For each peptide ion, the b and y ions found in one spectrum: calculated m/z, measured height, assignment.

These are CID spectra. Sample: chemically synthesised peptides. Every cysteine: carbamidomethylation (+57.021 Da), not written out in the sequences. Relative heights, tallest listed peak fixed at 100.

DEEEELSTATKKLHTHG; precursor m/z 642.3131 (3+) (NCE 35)
213.098	1	y2
226.106	1	y4++
245.077	9	b2
282.648	1	y5++
314.146	2	y3
346.696	1	y6++
374.119	4	b3
410.743	1	y7++
451.205	2	y4
461.267	2	y8++
496.785	2	y9++
503.162	3	b4
547.309	6	y10++
564.289	1	y5
590.825	20	y11++
617.278	8	b11++
632.205	2	b5
647.367	3	y12++
681.325	1	b12++
692.384	2	y6
711.889	17	y13++
737.867	1	b13++
745.289	2	b6
776.410	55	y14++
806.397	2	b14++
820.479	1	y7
832.321	25	b7
840.931	100	y15++
856.921	1	b15++
905.453	1	y16++
921.526	1	y8
925.450	1	b16++
933.368	1	b8
992.564	1	y9
1004.405	1	b9
1093.611	1	y10
1105.453	1	b10
1180.643	1	y11
1233.548	1	b11
1361.643	1	b12

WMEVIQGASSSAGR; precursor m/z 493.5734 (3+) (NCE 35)
152.092	1	y3++
175.119	7	y1
232.140	14	y2
239.124	3	y5++
282.640	6	y6++
303.178	18	y3
318.127	36	b2
318.159	36	y7++
346.670	19	y8++
390.210	25	y4
410.699	38	y9++
447.170	29	b3
467.241	70	y10++
477.242	75	y5
516.775	14	y11++
546.238	54	b4
564.274	100	y6
581.297	81	y12++
635.311	28	y7
646.817	27	y13++
659.322	52	b5
692.332	53	y8
787.381	30	b6
820.391	3	y9
844.402	61	b7
915.439	14	b8
933.475	1	y10
1002.471	1	b9
1161.586	1	y12

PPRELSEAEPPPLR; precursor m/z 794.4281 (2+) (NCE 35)
288.203	1	y2
351.214	1	b3
385.256	1	y3
390.224	1	y7++
405.211	1	b7++
440.730	1	b8++
480.257	1	b4
482.309	2	y4
498.261	1	y9++
505.251	1	b9++
553.777	1	b10++
554.803	1	y10++
579.361	100	y5
593.341	1	b5
602.304	1	b11++
619.325	1	y11++
650.830	1	b12++
680.373	1	b6
697.375	17	y12++
707.372	1	b13++
708.404	1	y6
745.902	6	y13++
779.441	11	y7
809.415	8	b7
880.452	4	b8
908.484	2	y8
995.516	2	y9
1009.495	88	b9
1106.548	2	b10
1108.600	3	y10
1203.600	1	b11
1237.642	4	y11
1300.653	1	b12
1393.743	1	y12
1413.737	3	b13

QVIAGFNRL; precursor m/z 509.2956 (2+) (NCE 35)
228.134	18	b2
275.161	1	y4++
288.203	7	y2
339.190	7	y6++
341.218	15	b3
395.732	66	y7++
402.246	41	y3
412.255	11	b4
443.748	82	b8++
445.266	1	y8++
469.277	2	b5
549.314	25	y4
606.336	100	y5
616.345	3	b6
677.373	79	y6
730.388	1	b7
790.457	50	y7
886.489	4	b8
889.525	1	y8

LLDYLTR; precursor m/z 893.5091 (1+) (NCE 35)
276.167	1	y2
342.202	3	b3
389.251	2	y3
505.266	5	b4
552.314	100	y4
618.350	4	b5
667.341	6	y5
719.397	2	b6
780.425	1	y6

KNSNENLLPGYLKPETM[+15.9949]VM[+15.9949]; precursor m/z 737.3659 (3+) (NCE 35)
243.145	1	b2
265.122	5	y2
287.135	1	b5++
344.156	1	b6++
400.698	4	b7++
412.157	2	y3
444.220	1	b4
457.241	6	b8++
490.743	1	y8++
505.767	1	b9++
513.205	4	y4
534.278	1	b10++
572.275	1	y9++
573.263	1	b5
600.786	1	y10++
615.809	7	b11++
649.312	100	y11++
672.351	16	b12++
687.306	4	b6
705.854	4	y12++
739.300	1	y6
762.396	1	y13++
800.390	17	b7
819.417	1	y14++
849.446	10	b15++
867.395	13	y7
883.939	1	y15++
899.970	4	b16++
913.474	74	b8
940.960	1	y16++
973.488	47	b17++
980.479	6	y8
984.476	1	y17++
1010.527	1	b9
1023.022	82	b18++
1041.498	1	y18++
1067.548	2	b10
1143.542	2	y9
1200.564	2	y10
1230.611	2	b11
1297.617	16	y11
1343.695	5	b12
1410.701	1	y12

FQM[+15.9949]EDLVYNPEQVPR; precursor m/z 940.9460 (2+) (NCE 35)
272.172	6	y2
276.134	1	b2
371.240	8	y3
420.222	1	y7++
423.170	2	b3
499.299	5	y4
551.288	1	y9++
552.212	4	b4
628.341	2	y5
665.344	1	y11++
667.239	6	b5
725.394	85	y6
780.323	13	b6
803.383	5	y13++
839.437	68	y7
867.412	1	y14++
879.392	41	b7
1002.500	100	y8
1042.455	30	b8
1101.569	31	y9
1156.498	33	b9
1214.653	8	y10
1253.551	1	b10
1329.680	6	y11
1382.593	2	b11
1458.722	4	y12
1510.652	8	b12
1605.758	3	y13
1609.720	18	b13
1706.773	1	b14
1733.816	1	y14

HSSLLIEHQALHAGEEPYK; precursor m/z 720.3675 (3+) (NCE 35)
204.118	1	y3++
213.111	1	b4++
225.098	8	b2
310.176	4	y2
312.130	1	b3
326.195	3	b6++
333.161	1	y5++
397.190	2	y7++
407.229	23	y3
425.214	5	b4
459.246	5	b8++
465.719	8	y8++
522.261	7	y9++
523.275	17	b9++
536.271	25	y4
538.298	11	b5
557.780	3	y10++
558.793	26	b10++
615.336	16	b11++
621.809	25	y11++
651.382	13	b6
665.314	16	y5
683.865	64	b12++
690.339	58	y12++
722.336	1	y6
747.894	7	b14++
754.860	12	y13++
780.425	15	b7
793.373	35	y7
811.402	23	y14++
812.416	31	b15++
867.944	50	y15++
876.937	51	b16++
917.484	8	b8
924.486	25	y16++
925.463	4	b17++
930.432	36	y8
968.002	100	y17++
1006.995	17	b18++
1011.518	92	y18++
1043.516	17	y9
1045.542	2	b9
1114.553	29	y10
1116.580	6	b10
1229.664	13	b11
1242.611	9	y11
1366.723	1	b12
1379.670	3	y12
1508.713	2	y13

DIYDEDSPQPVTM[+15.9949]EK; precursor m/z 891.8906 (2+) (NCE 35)
276.155	2	y2
392.182	3	b3
423.191	8	y3
473.239	1	y8++
507.209	4	b4
516.755	1	y9++
524.238	36	y4
574.269	1	y10++
623.307	1	y5
636.251	7	b5
638.790	1	y11++
696.303	2	y12++
720.360	100	y6
751.278	13	b6
777.835	31	y13++
838.310	31	b7
848.418	2	y7
935.363	1	b8
945.471	43	y8
1032.503	25	y9
1063.422	56	b9
1147.530	14	y10
1160.474	1	b10
1259.543	31	b11
1276.573	4	y11
1360.590	8	b12
1391.599	7	y12
1507.626	4	b13
1554.663	1	y13
1636.668	3	b14